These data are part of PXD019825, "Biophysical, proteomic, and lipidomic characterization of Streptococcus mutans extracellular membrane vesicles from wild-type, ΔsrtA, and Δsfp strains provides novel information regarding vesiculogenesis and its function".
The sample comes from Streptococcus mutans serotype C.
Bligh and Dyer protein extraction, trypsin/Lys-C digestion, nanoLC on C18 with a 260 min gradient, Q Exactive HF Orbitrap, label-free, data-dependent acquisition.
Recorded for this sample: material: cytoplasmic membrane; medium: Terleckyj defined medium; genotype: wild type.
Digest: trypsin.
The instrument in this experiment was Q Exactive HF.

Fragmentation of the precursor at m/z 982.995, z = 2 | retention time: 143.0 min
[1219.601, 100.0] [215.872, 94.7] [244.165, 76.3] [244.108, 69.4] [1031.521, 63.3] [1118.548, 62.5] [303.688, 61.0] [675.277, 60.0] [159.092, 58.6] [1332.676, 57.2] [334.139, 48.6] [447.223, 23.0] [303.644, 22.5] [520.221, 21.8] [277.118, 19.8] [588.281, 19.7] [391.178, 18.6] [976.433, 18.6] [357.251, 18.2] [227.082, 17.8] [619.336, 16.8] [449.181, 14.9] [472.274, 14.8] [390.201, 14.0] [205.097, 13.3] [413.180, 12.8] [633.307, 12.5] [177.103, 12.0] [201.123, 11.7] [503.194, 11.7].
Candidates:
- WGFELLTSPEWFDLPK, firm, 99%
Modifications: none
Elemental formula: C97H133N19O25
Matched intensity: 76%
Bonds covered: 11 of 15
Protein: Alanine--tRNA ligase (alaS, Q8CWY0)
Taxon: Streptococcus mutans
Fragment annotation: {"159.092": "immonium W", "177.103": "internal GF-CO", "205.097": "internal GF", "244.108": "b2", "244.165": "y2", "277.118": "internal FE", "334.139": "internal GFE", "357.251": "y3", "390.201": "internal FEL", "391.178": "b3", "413.180": "internal PEW", "447.223": "internal GFEL", "449.181": "internal WFD", "472.274": "y4", "520.221": "b4", "619.336": "y5", "633.307": "b5", "675.277": "internal PEWFD", "1031.521": "b9", "1118.548": "y9", "1219.601": "y10", "1332.676": "y11"}